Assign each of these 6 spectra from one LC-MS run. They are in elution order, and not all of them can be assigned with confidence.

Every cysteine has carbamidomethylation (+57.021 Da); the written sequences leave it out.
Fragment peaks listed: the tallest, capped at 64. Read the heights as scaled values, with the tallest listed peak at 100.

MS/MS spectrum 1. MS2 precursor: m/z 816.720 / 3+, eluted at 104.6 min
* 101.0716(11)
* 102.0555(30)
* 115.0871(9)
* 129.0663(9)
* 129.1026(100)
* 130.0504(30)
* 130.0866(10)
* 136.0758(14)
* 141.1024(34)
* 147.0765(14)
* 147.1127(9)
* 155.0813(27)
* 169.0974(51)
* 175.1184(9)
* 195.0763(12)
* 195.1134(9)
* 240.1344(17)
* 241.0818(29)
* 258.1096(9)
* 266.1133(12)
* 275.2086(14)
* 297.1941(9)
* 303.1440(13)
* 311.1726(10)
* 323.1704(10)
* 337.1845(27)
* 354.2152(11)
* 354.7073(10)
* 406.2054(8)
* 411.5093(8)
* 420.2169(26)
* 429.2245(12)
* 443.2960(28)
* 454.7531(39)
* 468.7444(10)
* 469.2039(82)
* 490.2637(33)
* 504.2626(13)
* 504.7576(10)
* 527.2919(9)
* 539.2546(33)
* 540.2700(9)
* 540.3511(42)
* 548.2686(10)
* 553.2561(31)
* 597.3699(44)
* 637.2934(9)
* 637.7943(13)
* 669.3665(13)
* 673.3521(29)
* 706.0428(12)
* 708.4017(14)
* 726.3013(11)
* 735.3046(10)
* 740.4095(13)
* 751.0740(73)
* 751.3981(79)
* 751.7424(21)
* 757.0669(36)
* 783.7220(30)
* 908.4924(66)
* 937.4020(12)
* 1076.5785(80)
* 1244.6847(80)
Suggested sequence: YRQRS(+79.97)PS(+79.97)PAPAPAPAAAAGPPTR with an M+1 precursor
Assignment confidence: 0.90
Monoisotopic mass: 2446.1308 Da | Species: Homo sapiens | Neutral mass: 2447.138 Da (M+1 peak)
Identified fragments:
* 101.0716(11) imm Q
* 102.0555(30) ?
* 115.0871(9) ?
* 129.0663(9) ?
* 129.1026(100) ?
* 130.0504(30) ?
* 130.0866(10) ?
* 136.0758(14) imm Y
* 141.1024(34) ?
* 147.0765(14) ?
* 147.1127(9) ?
* 155.0813(27) ?
* 169.0974(51) ?
* 175.1184(9) y1
* 195.0763(12) ?
* 195.1134(9) ?
* 240.1344(17) APA internal
* 241.0818(29) ?
* 258.1096(9) ?
* 266.1133(12) ?
* 275.2086(14) ?
* 297.1941(9) ?
* 303.1440(13) b2-NH3
* 311.1726(10) APAA internal
* 323.1704(10) AGPP internal
* 337.1845(27) b5-H3PO4(2+)
* 354.2152(11) ?
* 354.7073(10) ?
* 406.2054(8) ?
* 411.5093(8) ?
* 420.2169(26) ?
* 429.2245(12) ?
* 443.2960(28) ?
* 454.7531(39) y10(2+)
* 468.7444(10) ?
* 469.2039(82) b7-H3PO4(2+)
* 490.2637(33) y11(2+)
* 504.2626(13) ?
* 504.7576(10) ?
* 527.2919(9) y5
* 539.2546(33) ?
* 540.2700(9) ?
* 540.3511(42) ?
* 548.2686(10) ?
* 553.2561(31) b9-H3PO4(2+)
* 597.3699(44) ?
* 637.2934(9) b11-H3PO4(2+)
* 637.7943(13) b11-H3PO4(2+) M+1
* 669.3665(13) y7
* 673.3521(29) b5-H3PO4
* 706.0428(12) ?
* 708.4017(14) ?
* 726.3013(11) b12-NH3(2+)
* 735.3046(10) ?
* 740.4095(13) y8
* 751.0740(73) ?
* 751.3981(79) ?
* 751.7424(21) ?
* 757.0669(36) ?
* 783.7220(30) precursor-H3PO4(3+)
* 908.4924(66) y10
* 937.4020(12) b7-H3PO4
* 1076.5785(80) y12
* 1244.6847(80) y14

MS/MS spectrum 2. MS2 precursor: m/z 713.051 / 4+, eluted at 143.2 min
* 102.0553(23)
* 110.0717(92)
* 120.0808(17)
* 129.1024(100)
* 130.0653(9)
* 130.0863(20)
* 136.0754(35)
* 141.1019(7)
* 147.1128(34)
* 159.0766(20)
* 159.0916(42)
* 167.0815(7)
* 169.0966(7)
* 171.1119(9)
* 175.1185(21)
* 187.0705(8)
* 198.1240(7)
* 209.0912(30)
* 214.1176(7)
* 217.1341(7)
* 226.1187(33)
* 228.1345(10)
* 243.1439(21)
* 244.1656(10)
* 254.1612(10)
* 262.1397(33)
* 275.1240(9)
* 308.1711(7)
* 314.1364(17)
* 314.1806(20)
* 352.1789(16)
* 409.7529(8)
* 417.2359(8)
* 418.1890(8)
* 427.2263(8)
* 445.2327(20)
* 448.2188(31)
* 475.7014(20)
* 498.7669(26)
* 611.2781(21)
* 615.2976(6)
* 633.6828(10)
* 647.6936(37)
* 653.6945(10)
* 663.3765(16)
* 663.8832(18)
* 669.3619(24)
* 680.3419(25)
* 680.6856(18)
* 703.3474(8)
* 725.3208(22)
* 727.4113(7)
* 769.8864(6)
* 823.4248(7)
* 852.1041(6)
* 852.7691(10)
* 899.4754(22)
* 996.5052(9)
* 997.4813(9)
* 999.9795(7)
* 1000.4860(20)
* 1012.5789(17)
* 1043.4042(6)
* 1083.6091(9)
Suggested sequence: IGHHSTSDDSSAYRS(+79.97)VDEVNYWDK with an M+1 precursor
Assignment confidence: 0.35
Lower-ranked matches: IGHHSTSDDSS(+79.97)AYRSVDEVNYWDK with an M+1 precursor 0.25; IGHHSTSDDS(+79.97)SAYRSVDEVNYWDK with an M+1 precursor 0.20; IGHHSTSDDSSAY(+79.97)RSVDEVNYWDK with an M+1 precursor 0.05; other 0.15
Too few site-determining ions to place the modification firmly.
Species: Homo sapiens | Neutral mass: 2848.175 Da (M+1 peak)
Identified fragments (best match):
* 102.0553(23) imm E
* 110.0717(92) imm H
* 120.0808(17) ?
* 129.1024(100) y1-H2O
* 130.0653(9) ?
* 130.0863(20) y1-NH3
* 136.0754(35) imm Y
* 141.1019(7) ?
* 147.1128(34) y1
* 159.0766(20) ?
* 159.0916(42) imm W
* 167.0815(7) ?
* 169.0966(7) ?
* 171.1119(9) b2
* 175.1185(21) ?
* 187.0705(8) ?
* 198.1240(7) ?
* 209.0912(30) ?
* 214.1176(7) ?
* 217.1341(7) ?
* 226.1187(33) ?
* 228.1345(10) ?
* 243.1439(21) ?
* 244.1656(10) ?
* 254.1612(10) ?
* 262.1397(33) y2
* 275.1240(9) ?
* 308.1711(7) b3
* 314.1364(17) ?
* 314.1806(20) ?
* 352.1789(16) ?
* 409.7529(8) ?
* 417.2359(8) a4
* 418.1890(8) b8(2+)
* 427.2263(8) ?
* 445.2327(20) b4
* 448.2188(31) y3
* 475.7014(20) b9(2+)
* 498.7669(26) ?
* 611.2781(21) y4
* 615.2976(6) b6-H2O
* 633.6828(10) ?
* 647.6936(37) ?
* 653.6945(10) ?
* 663.3765(16) ?
* 663.8832(18) ?
* 669.3619(24) ?
* 680.3419(25) ?
* 680.6856(18) ?
* 703.3474(8) ?
* 725.3208(22) y5
* 727.4113(7) ?
* 769.8864(6) ?
* 823.4248(7) ?
* 852.1041(6) ?
* 852.7691(10) ?
* 899.4754(22) ?
* 996.5052(9) ?
* 997.4813(9) ?
* 999.9795(7) ?
* 1000.4860(20) ?
* 1012.5789(17) ?
* 1043.4042(6) ?
* 1083.6091(9) ?

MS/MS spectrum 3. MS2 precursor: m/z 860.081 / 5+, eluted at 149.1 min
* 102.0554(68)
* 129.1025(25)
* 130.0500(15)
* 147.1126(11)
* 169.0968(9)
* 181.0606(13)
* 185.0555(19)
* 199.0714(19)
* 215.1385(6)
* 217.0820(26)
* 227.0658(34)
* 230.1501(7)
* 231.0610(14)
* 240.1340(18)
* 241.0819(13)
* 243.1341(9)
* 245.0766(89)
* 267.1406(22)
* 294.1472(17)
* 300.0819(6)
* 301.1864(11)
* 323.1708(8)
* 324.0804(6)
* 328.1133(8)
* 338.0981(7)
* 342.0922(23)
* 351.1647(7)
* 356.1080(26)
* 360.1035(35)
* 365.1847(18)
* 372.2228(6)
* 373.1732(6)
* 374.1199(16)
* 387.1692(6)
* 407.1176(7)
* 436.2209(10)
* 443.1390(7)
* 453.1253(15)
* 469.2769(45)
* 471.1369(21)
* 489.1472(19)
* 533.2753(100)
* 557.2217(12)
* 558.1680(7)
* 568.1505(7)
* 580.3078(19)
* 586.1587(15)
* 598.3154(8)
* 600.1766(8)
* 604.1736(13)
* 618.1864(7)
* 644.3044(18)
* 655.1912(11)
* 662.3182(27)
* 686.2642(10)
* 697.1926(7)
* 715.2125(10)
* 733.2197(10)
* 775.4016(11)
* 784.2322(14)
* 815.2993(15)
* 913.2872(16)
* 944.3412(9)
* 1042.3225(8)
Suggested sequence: KEDS(+79.97)DEEEDDDS(+79.97)EEDEEDDEDEDEDEDEIEPAAM(+15.99)K with an M+1 precursor
Assignment confidence: 0.90
Monoisotopic mass: 4294.3633 Da | Species: Homo sapiens | Neutral mass: 4295.369 Da (M+1 peak)
Identified fragments:
* 102.0554(68) imm E
* 129.1025(25) y1-H2O
* 130.0500(15) ?
* 147.1126(11) y1
* 169.0968(9) ?
* 181.0606(13) ?
* 185.0555(19) ?
* 199.0714(19) ?
* 215.1385(6) ?
* 217.0820(26) ?
* 227.0658(34) ?
* 230.1501(7) a2
* 231.0610(14) ?
* 240.1340(18) b2-H2O
* 241.0819(13) ?
* 243.1341(9) ?
* 245.0766(89) ?
* 267.1406(22) y5(2+)
* 294.1472(17) y2
* 300.0819(6) ?
* 301.1864(11) y3-CH4SO
* 323.1708(8) ?
* 324.0804(6) ?
* 328.1133(8) ?
* 338.0981(7) ?
* 342.0922(23) EDD-H2O internal
* 351.1647(7) ?
* 356.1080(26) DEE-H2O internal
* 360.1035(35) EDD internal
* 365.1847(18) y3
* 372.2228(6) y4-CH4SO
* 373.1732(6) b3
* 374.1199(16) DEE internal
* 387.1692(6) PAAM(+15.99) internal
* 407.1176(7) ?
* 436.2209(10) y4
* 443.1390(7) ?
* 453.1253(15) ?
* 469.2769(45) y5-CH4SO
* 471.1369(21) ?
* 489.1472(19) EEDD internal
* 533.2753(100) y5
* 557.2217(12) b5-H3PO4
* 558.1680(7) ?
* 568.1505(7) ?
* 580.3078(19) ?
* 586.1587(15) ?
* 598.3154(8) y6-CH4SO
* 600.1766(8) ?
* 604.1736(13) ?
* 618.1864(7) ?
* 644.3044(18) y6-H2O
* 655.1912(11) b5
* 662.3182(27) y6
* 686.2642(10) b6-H3PO4
* 697.1926(7) ?
* 715.2125(10) ?
* 733.2197(10) ?
* 775.4016(11) y7
* 784.2322(14) b6
* 815.2993(15) b7-H3PO4
* 913.2872(16) b7
* 944.3412(9) b8-H3PO4
* 1042.3225(8) b8

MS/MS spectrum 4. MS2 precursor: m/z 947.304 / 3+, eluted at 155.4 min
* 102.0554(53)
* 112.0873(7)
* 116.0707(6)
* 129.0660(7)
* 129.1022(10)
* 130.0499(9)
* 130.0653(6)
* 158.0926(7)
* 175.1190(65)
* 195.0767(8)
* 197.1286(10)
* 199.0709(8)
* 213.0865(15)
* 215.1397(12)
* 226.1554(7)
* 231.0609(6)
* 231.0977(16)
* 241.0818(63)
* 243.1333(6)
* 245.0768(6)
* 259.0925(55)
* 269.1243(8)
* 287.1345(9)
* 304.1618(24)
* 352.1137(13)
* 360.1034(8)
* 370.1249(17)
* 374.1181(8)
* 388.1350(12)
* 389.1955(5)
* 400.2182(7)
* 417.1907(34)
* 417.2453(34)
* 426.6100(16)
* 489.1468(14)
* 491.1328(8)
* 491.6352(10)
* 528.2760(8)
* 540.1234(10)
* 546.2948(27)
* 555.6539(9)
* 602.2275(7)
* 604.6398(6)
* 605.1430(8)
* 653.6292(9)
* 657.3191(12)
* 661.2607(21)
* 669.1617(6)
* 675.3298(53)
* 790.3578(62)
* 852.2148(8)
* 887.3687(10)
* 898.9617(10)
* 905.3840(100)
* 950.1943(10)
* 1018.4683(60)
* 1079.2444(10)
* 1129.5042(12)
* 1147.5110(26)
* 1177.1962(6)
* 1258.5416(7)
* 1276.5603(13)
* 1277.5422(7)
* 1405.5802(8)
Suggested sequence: EEEEEEEEEEEEEEEDEN(+0.98)DDS(+79.97)K with an M+1 precursor
Assignment confidence: 0.25
Lower-ranked matches: other 0.75
Neutral mass: 2838.890 Da (M+1 peak)
Identified fragments:
* 102.0554(53) a1
* 112.0873(7) ?
* 116.0707(6) ?
* 129.0660(7) ?
* 129.1022(10) y1-H2O
* 130.0499(9) ?
* 130.0653(6) ?
* 158.0926(7) ?
* 175.1190(65) ?
* 195.0767(8) ?
* 197.1286(10) ?
* 199.0709(8) ?
* 213.0865(15) ?
* 215.1397(12) ?
* 226.1554(7) ?
* 231.0609(6) ?
* 231.0977(16) a2
* 241.0818(63) b2-H2O
* 243.1333(6) ?
* 245.0768(6) ?
* 259.0925(55) b2
* 269.1243(8) ?
* 287.1345(9) ?
* 304.1618(24) ?
* 352.1137(13) ?
* 360.1034(8) ?
* 370.1249(17) b3-H2O
* 374.1181(8) ?
* 388.1350(12) b3
* 389.1955(5) ?
* 400.2182(7) ?
* 417.1907(34) ?
* 417.2453(34) ?
* 426.6100(16) ?
* 489.1468(14) ?
* 491.1328(8) ?
* 491.6352(10) ?
* 528.2760(8) ?
* 540.1234(10) ?
* 546.2948(27) ?
* 555.6539(9) ?
* 602.2275(7) ?
* 604.6398(6) ?
* 605.1430(8) ?
* 653.6292(9) ?
* 657.3191(12) ?
* 661.2607(21) ?
* 669.1617(6) ?
* 675.3298(53) ?
* 790.3578(62) ?
* 852.2148(8) ?
* 887.3687(10) ?
* 898.9617(10) ?
* 905.3840(100) ?
* 950.1943(10) ?
* 1018.4683(60) ?
* 1079.2444(10) ?
* 1129.5042(12) ?
* 1147.5110(26) ?
* 1177.1962(6) ?
* 1258.5416(7) ?
* 1276.5603(13) ?
* 1277.5422(7) ?
* 1405.5802(8) ?

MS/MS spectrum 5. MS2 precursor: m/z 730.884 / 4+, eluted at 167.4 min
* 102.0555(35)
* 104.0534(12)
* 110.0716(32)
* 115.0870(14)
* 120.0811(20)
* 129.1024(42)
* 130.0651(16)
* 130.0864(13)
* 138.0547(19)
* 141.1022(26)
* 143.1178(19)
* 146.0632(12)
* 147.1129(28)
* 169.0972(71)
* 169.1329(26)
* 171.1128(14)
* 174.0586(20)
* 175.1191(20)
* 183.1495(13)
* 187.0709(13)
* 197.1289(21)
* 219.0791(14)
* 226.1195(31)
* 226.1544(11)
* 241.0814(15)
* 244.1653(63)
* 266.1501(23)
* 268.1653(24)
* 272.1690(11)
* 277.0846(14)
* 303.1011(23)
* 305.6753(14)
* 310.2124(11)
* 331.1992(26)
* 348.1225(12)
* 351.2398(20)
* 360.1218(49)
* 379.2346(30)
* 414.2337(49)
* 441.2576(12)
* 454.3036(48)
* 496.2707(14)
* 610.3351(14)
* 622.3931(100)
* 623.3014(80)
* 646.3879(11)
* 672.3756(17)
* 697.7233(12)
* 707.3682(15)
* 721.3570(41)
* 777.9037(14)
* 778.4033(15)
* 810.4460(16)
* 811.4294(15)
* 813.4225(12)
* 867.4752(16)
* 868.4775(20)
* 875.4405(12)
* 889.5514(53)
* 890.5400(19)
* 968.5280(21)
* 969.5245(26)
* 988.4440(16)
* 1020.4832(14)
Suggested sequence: AVTKRS(+79.97)PEAPQPVIAM(+15.99)EEPAVPAPLPK with an M+1 precursor
Assignment confidence: 0.80
Lower-ranked matches: AVT(+79.97)KRSPEAPQPVIAM(+15.99)EEPAVPAPLPK with an M+1 precursor 0.10
Too few site-determining ions to place the modification firmly.
Species: Homo sapiens | Neutral mass: 2919.507 Da (M+1 peak)
Identified fragments (best match):
* 102.0555(35) imm E
* 104.0534(12) imm M
* 110.0716(32) ?
* 115.0870(14) ?
* 120.0811(20) ?
* 129.1024(42) y1-H2O
* 130.0651(16) ?
* 130.0864(13) y1-NH3
* 138.0547(19) ?
* 141.1022(26) ?
* 143.1178(19) a2
* 146.0632(12) ?
* 147.1129(28) y1
* 169.0972(71) ?
* 169.1329(26) ?
* 171.1128(14) b2
* 174.0586(20) ?
* 175.1191(20) ?
* 183.1495(13) ?
* 187.0709(13) ?
* 197.1289(21) ?
* 219.0791(14) ?
* 226.1195(31) ?
* 226.1544(11) y2-H2O
* 241.0814(15) ?
* 244.1653(63) y2
* 266.1501(23) PAP internal
* 268.1653(24) PAV internal
* 272.1690(11) ?
* 277.0846(14) ?
* 303.1011(23) ?
* 305.6753(14) ?
* 310.2124(11) PVI internal
* 331.1992(26) ?
* 348.1225(12) AM(+15.99)E internal
* 351.2398(20) ?
* 360.1218(49) ?
* 379.2346(30) PAPL internal
* 414.2337(49) ?
* 441.2576(12) ?
* 454.3036(48) y4
* 496.2707(14) ?
* 610.3351(14) ?
* 622.3931(100) y6
* 623.3014(80) b11(2+)
* 646.3879(11) ?
* 672.3756(17) b13-H3PO4(2+)
* 697.7233(12) ?
* 707.3682(15) ?
* 721.3570(41) b13(2+)
* 777.9037(14) b14(2+)
* 778.4033(15) b14(2+) M+1
* 810.4460(16) ?
* 811.4294(15) ?
* 813.4225(12) b15(2+)
* 867.4752(16) ?
* 868.4775(20) ?
* 875.4405(12) ?
* 889.5514(53) y9
* 890.5400(19) ?
* 968.5280(21) ?
* 969.5245(26) ?
* 988.4440(16) ?
* 1020.4832(14) b9

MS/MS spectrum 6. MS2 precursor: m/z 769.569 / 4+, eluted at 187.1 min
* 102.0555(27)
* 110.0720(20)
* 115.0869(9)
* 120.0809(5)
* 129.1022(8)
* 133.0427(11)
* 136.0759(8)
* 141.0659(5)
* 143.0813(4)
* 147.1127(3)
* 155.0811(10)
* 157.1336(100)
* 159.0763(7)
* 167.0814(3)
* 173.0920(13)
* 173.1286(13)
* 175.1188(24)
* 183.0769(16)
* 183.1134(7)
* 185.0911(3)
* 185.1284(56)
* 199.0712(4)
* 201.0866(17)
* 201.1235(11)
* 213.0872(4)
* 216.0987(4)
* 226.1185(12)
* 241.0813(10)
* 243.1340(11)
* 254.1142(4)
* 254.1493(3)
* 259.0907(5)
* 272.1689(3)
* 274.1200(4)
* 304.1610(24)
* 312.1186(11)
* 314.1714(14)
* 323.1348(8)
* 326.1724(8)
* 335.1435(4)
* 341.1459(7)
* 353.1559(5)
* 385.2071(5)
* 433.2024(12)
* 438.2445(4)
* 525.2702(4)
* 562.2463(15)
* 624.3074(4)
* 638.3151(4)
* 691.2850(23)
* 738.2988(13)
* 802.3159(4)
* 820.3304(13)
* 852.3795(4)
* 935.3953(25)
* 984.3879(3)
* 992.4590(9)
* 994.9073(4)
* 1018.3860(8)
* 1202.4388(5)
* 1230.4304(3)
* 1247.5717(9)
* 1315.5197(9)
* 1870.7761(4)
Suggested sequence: ALEAASLSQHPPSLCIS(+79.97)DS(+79.97)EEEEEER with an M+2 precursor
Assignment confidence: 0.25
Lower-ranked matches: ALEAAS(+79.97)LSQHPPSLCISDS(+79.97)EEEEEER with an M+2 precursor 0.15; ALEAASLSQHPPS(+79.97)LCISDS(+79.97)EEEEEER with an M+2 precursor 0.15; ALEAASLS(+79.97)QHPPSLCISDS(+79.97)EEEEEER with an M+2 precursor 0.10; other 0.35
Too few site-determining ions to place the modification firmly.
Neutral mass: 3074.247 Da (M+2 peak)
Identified fragments (best match):
* 102.0555(27) imm E
* 110.0720(20) imm H
* 115.0869(9) AA-CO internal
* 120.0809(5) ?
* 129.1022(8) ?
* 133.0427(11) imm C(cam)
* 136.0759(8) ?
* 141.0659(5) AS-H2O internal
* 143.0813(4) AA internal
* 147.1127(3) ?
* 155.0811(10) ?
* 157.1336(100) a2
* 159.0763(7) AS internal
* 167.0814(3) PS-H2O internal
* 173.0920(13) EA-CO internal
* 173.1286(13) SL-CO internal
* 175.1188(24) y1
* 183.0769(16) EA-H2O internal
* 183.1134(7) SL-H2O internal
* 185.0911(3) PS internal
* 185.1284(56) b2
* 199.0712(4) ?
* 201.0866(17) EA internal
* 201.1235(11) SL internal
* 213.0872(4) ?
* 216.0987(4) SQ internal
* 226.1185(12) ?
* 241.0813(10) EE-H2O internal
* 243.1340(11) LE internal
* 254.1142(4) ?
* 254.1493(3) ?
* 259.0907(5) EE internal
* 272.1689(3) ?
* 274.1200(4) LC internal
* 304.1610(24) y2
* 312.1186(11) ?
* 314.1714(14) b3
* 323.1348(8) ?
* 326.1724(8) ?
* 335.1435(4) SQH-H2O internal
* 341.1459(7) ?
* 353.1559(5) SQH internal
* 385.2071(5) b4
* 433.2024(12) y3
* 438.2445(4) ?
* 525.2702(4) b6-H2O
* 562.2463(15) y4
* 624.3074(4) ?
* 638.3151(4) ?
* 691.2850(23) y5
* 738.2988(13) ?
* 802.3159(4) y6-H2O
* 820.3304(13) y6
* 852.3795(4) ?
* 935.3953(25) ?
* 984.3879(3) y16-H3PO4(2+)
* 992.4590(9) ?
* 994.9073(4) ?
* 1018.3860(8) y8-H3PO4
* 1202.4388(5) ?
* 1230.4304(3) ?
* 1247.5717(9) ?
* 1315.5197(9) ?
* 1870.7761(4) ?

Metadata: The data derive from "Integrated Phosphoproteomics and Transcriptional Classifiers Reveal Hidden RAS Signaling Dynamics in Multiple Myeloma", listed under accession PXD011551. Species of origin: Homo sapiens. Recorded for this sample: health: multiple myeloma; strain: MM.1S; extract: phosphopeptide enrichment (Fe3+-IMAC). The peptides result from digestion with trypsin. Run on Q Exactive Plus, fragmented with HCD.